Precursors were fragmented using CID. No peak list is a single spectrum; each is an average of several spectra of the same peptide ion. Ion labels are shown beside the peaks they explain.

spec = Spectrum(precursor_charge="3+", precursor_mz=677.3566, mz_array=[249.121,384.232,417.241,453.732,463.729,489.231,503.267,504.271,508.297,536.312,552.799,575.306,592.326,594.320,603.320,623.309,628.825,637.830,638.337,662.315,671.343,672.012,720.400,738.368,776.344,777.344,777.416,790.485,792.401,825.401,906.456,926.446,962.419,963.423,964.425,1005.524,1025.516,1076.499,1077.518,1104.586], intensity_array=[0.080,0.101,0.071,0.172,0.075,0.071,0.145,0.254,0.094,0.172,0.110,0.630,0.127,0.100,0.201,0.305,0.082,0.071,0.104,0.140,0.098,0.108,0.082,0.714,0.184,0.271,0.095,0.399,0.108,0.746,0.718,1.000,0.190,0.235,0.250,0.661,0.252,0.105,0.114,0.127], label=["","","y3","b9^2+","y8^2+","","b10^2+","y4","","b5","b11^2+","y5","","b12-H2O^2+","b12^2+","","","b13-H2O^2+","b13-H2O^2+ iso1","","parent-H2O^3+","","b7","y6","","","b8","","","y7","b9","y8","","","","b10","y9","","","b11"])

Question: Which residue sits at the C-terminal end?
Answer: Arginine (R)

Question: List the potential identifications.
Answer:
* ALLHTPSGEVVTSYASLER (very strong)

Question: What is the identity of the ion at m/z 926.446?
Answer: m/z 926.446 represents y8, namely the last 8 residues (TSYASLER), charge 1+.

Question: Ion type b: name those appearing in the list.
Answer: b5, b7, b8, b9, b10, b11 and b12.